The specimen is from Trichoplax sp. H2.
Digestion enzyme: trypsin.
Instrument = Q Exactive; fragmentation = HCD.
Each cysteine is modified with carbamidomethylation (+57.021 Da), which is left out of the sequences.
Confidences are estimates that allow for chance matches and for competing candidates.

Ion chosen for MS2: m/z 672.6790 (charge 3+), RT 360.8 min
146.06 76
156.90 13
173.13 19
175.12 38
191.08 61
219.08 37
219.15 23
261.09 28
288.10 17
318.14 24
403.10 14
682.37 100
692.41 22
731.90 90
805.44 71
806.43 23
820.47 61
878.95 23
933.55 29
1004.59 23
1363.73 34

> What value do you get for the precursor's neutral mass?
Applying (m/z − 1.00728) × 3 yields 2015.015 Da.

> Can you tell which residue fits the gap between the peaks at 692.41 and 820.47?
Spacing 128.06 -> glutamine (Q), residue mass 128.06.

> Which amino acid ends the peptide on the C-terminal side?
The residue is arginine (R).

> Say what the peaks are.
175.12: y1 +R
692.41: y5
820.47: y6 +Q
933.55: y7 +I
1004.59: y8 +A
1363.73: y12
682.37: y12++
731.90: y13++ +V
805.44: y14++ +F
219.08: b2 +MS
288.10: b3-H2O
191.08: a2

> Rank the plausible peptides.
MSSTFVGNSTAIQELFKR
Estimated probability: 0.99

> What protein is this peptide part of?
Tubulin beta chain (TRIADDRAFT_63686, B3RQ31, Trichoplax adhaerens), residues 363 to 380.

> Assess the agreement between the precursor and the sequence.
Taking 672.6788 as the calculated m/z, the error equals +0.3 ppm.

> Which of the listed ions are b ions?
b2.

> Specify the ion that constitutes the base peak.
m/z 682.37, ion y12++, the last 12 residues (GNSTAIQELFKR), charge 2+.